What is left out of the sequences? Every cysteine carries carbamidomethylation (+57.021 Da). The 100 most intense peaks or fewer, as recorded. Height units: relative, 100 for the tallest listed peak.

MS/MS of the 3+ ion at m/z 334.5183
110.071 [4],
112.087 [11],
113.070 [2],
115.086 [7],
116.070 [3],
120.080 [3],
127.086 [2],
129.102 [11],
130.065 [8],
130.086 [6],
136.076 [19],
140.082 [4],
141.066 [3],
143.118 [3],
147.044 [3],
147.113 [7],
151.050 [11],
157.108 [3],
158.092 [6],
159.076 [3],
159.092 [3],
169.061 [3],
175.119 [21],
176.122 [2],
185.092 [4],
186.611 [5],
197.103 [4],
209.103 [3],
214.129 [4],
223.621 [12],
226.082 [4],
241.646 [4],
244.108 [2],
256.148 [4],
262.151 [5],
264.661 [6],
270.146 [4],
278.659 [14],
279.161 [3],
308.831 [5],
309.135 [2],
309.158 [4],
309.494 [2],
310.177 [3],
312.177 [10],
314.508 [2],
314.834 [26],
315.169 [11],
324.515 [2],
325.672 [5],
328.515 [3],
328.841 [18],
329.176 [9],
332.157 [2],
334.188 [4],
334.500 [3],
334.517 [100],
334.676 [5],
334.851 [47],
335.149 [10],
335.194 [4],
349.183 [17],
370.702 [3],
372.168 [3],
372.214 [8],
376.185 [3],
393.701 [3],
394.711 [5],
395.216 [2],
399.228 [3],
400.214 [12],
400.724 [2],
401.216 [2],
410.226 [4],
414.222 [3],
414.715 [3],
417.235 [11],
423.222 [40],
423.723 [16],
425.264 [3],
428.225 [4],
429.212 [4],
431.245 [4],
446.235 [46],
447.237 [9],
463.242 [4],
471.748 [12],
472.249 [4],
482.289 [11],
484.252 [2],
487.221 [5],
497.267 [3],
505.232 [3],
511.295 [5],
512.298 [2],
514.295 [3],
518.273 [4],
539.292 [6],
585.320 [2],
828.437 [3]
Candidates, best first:
1. RGWRPSSR - 99%
Modified residues: none
Mass error: +1.6 ppm
Explained intensity: 55%
Backbone bonds with an ion: 6 of 7
Stretches of unproven order: W3-R4
Fragment matches: 175.12 is y1; 262.15 is y2; 349.18 is y3; 446.24 is y4; 223.62 is y4 2+; 394.71 is y6 2+; 423.22 is y7 2+; 214.13 is b2; 278.66 is b4 2+; 370.70 is b6 2+; 157.11 is y1-H2O; 158.09 is y1-NH3; 332.16 is y3-NH3; 428.23 is y4-H2O; 429.21 is y4-NH3; 197.10 is b2-NH3; 270.15 is b4-NH3 2+; 372.21 is a3; 328.52 is precursor-H2O 3+; 328.84 is precursor-NH3 3+; 334.52 is precursor 3+; 185.09 is int(PS); 244.11 is int(GW); 112.09 is imm. R-NH3; 159.09 is imm. W; 176.12 is y1 isotope; 279.16 is b4 2+ isotope; 329.18 is precursor-NH3 3+ isotope; 334.85 is precursor 3+ isotope; 395.22 is y6 2+ isotope; 423.72 is y7 2+ isotope; 447.24 is y4 isotope

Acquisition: Taxonomy: Homo sapiens. Sample details: clinical group: histologically normal; time: adult; material: adrenal gland; extract: SDS-PAGE gel protein fractionation; method: gel fractionation, LTQ Orbitrap Elite; fraction: 22. enzyme=trypsin. The technique used to fragment the peptides was HCD.